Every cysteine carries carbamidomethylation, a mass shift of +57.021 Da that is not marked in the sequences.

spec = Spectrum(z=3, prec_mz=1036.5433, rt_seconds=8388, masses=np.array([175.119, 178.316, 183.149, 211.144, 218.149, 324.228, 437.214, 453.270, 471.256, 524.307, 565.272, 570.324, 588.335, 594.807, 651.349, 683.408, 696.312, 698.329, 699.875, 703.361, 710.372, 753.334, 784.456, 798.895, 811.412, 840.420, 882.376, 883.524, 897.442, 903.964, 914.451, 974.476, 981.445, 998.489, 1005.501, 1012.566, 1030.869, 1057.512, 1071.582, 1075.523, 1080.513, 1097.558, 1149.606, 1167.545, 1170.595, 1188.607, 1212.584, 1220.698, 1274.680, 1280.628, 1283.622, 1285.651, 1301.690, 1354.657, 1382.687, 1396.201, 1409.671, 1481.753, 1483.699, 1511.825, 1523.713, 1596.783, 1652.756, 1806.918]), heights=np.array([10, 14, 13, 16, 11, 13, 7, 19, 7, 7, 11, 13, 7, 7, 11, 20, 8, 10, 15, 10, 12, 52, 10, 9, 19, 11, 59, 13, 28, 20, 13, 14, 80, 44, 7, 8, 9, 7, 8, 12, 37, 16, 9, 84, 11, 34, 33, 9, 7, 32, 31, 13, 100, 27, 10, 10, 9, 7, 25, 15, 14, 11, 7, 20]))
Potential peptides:
#1 MVAGTTHLYTLLPIIEAADVTGHDAAEVAK (near certain)
Modified residues: none
Molecular formula: C138H223N35O44S
Intensity explained: 53%
Bond coverage: 20 of 29
Order not fixed by the main ion series: M1-H7, A25-E27, A29-K30
Fragment assignments: 183.149 -> int LP-CO; 211.144 -> int LP; 218.149 -> y2; 324.228 -> int LLP; 453.270 -> int PIIE; 524.307 -> int PIIEA; 570.324 -> y6-H2O; 588.335 -> y6; 594.807 -> b11^2; 651.349 -> b12^2; 698.329 -> b7; 699.875 -> b13^2; 703.361 -> y7; 798.895 -> y16^2; 811.412 -> b8; 840.420 -> y8; 897.442 -> y9; 903.964 -> y18^2; 974.476 -> b9; 998.489 -> y10; 1030.869 -> parent-NH3^3; 1057.512 -> b10-H2O; 1075.523 -> b10; 1097.558 -> y11; 1170.595 -> b11-H2O; 1188.607 -> b11; 1212.584 -> y12; 1283.622 -> y13; 1301.690 -> b12; 1354.657 -> y14; 1396.201 -> b27^2; 1483.699 -> y15; 1511.825 -> b14; 1596.783 -> y16; 1806.918 -> y18
Looks chimeric with: VGKEGVITVEEGSGLENELSVVEGMQFDR (3+, m/z 1036.51): 175.119 -> y1; 437.214 -> y3; 471.256 -> b5; 565.272 -> y4; 683.408 -> b7; 696.312 -> y5; 753.334 -> y6; 784.456 -> b8; 882.376 -> y7; 883.524 -> b9; 981.445 -> y8; 1012.566 -> b10; 1080.513 -> y9; 1167.545 -> y10; 1280.628 -> y11; 1409.671 -> y12; 1523.713 -> y13; 1652.756 -> y14

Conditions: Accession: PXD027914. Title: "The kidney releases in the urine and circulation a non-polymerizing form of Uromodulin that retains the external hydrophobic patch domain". Sample conditions: organism: Homo sapiens; method: Orbitrap Fusion Lumos, trypsin digest, EThcD. The digest was prepared with trypsin. The fragmentation method was HCD.